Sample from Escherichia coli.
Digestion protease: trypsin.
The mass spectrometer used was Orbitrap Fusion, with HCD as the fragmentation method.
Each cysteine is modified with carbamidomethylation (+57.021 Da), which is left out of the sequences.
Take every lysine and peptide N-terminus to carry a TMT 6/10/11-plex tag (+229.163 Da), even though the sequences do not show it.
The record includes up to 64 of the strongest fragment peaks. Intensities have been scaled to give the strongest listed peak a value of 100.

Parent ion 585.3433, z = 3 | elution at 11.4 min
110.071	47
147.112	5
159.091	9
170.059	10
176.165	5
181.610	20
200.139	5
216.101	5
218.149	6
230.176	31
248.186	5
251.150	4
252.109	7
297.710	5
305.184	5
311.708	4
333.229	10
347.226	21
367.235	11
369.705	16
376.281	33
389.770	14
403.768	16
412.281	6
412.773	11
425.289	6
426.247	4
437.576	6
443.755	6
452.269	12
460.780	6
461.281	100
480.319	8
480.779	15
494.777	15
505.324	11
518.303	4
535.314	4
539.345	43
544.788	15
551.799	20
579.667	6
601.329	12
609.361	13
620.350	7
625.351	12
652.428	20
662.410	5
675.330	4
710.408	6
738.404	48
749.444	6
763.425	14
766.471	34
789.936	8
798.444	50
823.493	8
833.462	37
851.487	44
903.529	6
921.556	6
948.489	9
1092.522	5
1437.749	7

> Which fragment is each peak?
738.404  b4
110.071  immonium H
851.487  b5
539.345  y2
766.471  y4
376.281  y1
551.799  b7^2+
652.428  y3
369.705  b4^2+
494.777  b6^2+
609.361  b3
452.269  y5^2+
367.235  b1
823.493  a5
480.319  b2
252.109  internal HN
710.408  a4
579.667  p-NH3^3+
903.529  y5
749.444  y4-NH3
443.755  y5-NH3^2+
305.184  b3^2+
426.247  b5^2+
251.150  internal LH

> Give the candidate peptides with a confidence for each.
HLEELHNLYK [0.99]